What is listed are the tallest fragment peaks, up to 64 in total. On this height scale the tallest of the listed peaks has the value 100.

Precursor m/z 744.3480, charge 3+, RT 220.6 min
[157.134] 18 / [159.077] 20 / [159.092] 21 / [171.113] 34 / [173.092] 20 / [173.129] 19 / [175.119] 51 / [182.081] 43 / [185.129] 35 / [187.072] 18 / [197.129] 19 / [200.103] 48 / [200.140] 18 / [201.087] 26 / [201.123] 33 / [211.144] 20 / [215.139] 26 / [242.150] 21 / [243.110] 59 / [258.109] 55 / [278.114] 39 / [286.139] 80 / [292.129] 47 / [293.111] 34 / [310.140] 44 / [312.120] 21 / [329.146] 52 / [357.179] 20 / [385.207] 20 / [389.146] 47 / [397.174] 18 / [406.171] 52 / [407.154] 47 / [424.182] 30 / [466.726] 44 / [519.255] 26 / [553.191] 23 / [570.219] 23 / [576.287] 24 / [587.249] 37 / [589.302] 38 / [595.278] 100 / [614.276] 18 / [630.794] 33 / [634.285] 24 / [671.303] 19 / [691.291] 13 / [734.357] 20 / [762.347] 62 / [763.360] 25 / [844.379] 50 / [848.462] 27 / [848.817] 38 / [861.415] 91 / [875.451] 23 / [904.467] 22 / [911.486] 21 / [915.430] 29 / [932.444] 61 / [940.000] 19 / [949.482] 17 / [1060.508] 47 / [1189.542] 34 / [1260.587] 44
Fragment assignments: 157.13 (a2); 182.08 (y1); 185.13 (b2); 242.15 (b3); 243.11 (AGN internal); 286.14 (AVD internal); 292.13 (y2-H2O); 293.11 (y2-NH3); 310.14 (y2); 329.15 (AQE internal); 357.18 (AVDA internal); 385.21 (VDAV internal); 406.17 (y3-H2O); 407.15 (y3-NH3); 424.18 (y3); 519.26 (b5); 570.22 (y4-NH3); 587.25 (y4); 634.29 (b6); 762.35 (b7); 844.38 (b8-NH3); 861.42 (b8); 915.43 (b9-NH3); 932.44 (b9); 1060.51 (b10); 1189.54 (b11); 1260.59 (b12)
Sequence: LAGNYDQVAQEAVDAVYNQY (99%)
Modified residues: none
Calculated mass: 2230.0178 Da
Error: +1.9 ppm
Bonds covered: 14 of 19
Measured neutral mass: 2230.022 Da
Cleavage: one end was not made by the enzyme
Order taken from the database: L1-A2, N4-Y5, V13-V16

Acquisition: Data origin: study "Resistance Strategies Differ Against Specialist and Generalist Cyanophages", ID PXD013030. Recorded for this sample: organism: Synechococcus; treatment: cyanophage infection. For digestion, trypsin was used. Acquisition details: instrument Q Exactive, fragmentation HCD.